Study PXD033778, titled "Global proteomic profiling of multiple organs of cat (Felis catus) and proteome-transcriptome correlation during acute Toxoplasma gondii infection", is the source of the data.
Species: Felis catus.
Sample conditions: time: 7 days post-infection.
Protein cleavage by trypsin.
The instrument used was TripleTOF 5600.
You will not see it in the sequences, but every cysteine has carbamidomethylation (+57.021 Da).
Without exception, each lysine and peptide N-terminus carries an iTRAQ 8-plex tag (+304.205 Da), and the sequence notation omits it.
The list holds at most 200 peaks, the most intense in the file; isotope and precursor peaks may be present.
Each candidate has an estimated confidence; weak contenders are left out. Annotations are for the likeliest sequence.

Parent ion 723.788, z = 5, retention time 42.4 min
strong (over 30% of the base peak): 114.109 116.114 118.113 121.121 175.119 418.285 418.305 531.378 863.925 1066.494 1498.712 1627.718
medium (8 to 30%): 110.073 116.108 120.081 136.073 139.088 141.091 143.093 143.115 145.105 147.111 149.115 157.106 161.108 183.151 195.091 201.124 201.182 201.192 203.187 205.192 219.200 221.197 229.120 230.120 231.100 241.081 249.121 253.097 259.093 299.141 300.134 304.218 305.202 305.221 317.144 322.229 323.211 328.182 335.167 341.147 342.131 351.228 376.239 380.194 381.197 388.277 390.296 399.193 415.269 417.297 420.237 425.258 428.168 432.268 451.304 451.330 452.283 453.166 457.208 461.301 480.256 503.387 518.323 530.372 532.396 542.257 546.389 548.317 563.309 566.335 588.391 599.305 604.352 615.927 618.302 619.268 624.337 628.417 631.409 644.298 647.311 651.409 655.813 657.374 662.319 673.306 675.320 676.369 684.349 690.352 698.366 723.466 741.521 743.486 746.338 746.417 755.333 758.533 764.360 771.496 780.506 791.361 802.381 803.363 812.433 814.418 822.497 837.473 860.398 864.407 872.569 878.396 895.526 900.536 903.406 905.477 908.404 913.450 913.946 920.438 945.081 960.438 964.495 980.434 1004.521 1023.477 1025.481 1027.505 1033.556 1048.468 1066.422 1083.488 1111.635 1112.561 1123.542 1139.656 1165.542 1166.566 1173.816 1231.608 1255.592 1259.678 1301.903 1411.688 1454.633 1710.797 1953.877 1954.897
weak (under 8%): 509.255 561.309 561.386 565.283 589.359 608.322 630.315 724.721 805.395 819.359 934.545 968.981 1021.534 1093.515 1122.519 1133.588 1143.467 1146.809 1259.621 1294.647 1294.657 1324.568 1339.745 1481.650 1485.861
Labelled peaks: 175.119 y1, 432.268 y3, 561.309 y4, 690.352 y5, 920.438 y7, 1083.488 y8, 542.257 y8^2, 655.813 y10^2, 1411.688 y11, 1498.712 y12, 863.925 y14^2, 913.450 y15^2, 418.305 b1, 531.378 b2, 741.521 b4, 1173.816 b5, 615.927 b6^2, 1301.903 b7, 895.526 b11^2, 945.081 b12^2, 802.381 y6-NH3, 903.406 y7-NH3, 1066.494 y8-NH3, 1165.542 y9-NH3, 647.311 y10-NH3^2, 968.981 y16-H2O^2, 822.497 b10-NH3^2, 1339.745 b19-NH3^2, 390.296 a1, 503.387 a2, 317.144 internal STQ, 136.073 imm Y, 114.109 tag reporter, 116.108 tag reporter, 116.114 tag reporter, 118.113 tag reporter, 121.121 tag reporter, 913.946 y15^2 13C
Interpretation: LLPLKGAEETEVVESTQVYTEEETRR [probable]
Neutral mass: 3613.904 Da